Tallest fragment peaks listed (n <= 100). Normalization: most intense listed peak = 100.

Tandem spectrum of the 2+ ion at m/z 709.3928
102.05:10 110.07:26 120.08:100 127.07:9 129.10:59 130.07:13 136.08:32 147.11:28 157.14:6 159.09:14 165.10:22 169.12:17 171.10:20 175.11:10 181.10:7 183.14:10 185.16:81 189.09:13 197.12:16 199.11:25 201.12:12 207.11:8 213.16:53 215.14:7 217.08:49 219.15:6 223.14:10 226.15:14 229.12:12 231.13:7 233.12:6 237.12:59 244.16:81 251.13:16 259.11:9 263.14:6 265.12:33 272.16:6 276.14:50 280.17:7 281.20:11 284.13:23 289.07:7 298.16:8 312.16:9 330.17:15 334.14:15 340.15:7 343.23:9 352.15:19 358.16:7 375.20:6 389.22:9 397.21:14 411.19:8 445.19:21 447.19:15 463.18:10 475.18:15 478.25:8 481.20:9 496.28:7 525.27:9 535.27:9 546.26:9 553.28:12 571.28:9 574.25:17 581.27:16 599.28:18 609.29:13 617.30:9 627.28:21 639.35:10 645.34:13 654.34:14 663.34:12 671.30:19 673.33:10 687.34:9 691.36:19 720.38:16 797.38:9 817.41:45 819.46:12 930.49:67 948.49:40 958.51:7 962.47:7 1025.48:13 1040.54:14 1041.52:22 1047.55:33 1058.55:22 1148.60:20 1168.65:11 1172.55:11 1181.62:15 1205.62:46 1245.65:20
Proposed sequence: IVFQLYN[-17.0265]DVVPK
Estimated probability: 0.70
Precursor neutral mass: 1416.771 Da
Peak identities: y2 (244.16) | y3 (343.23) | y6 (654.34) | y7 (817.41) | y8 (930.49) | y9 (1058.55) | y10 (1205.62) | y9-H2O (1040.54) | y9-NH3 (1041.52) | int(VFQ) (375.20) | int(FQL) (389.22) | int(N[-17.0265]DVV) (411.19) | int(YN[-17.0265]DV) (475.18) | immonium F (120.08) | immonium Y (136.08)

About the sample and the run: Proteins were subjected to digestion with trypsin.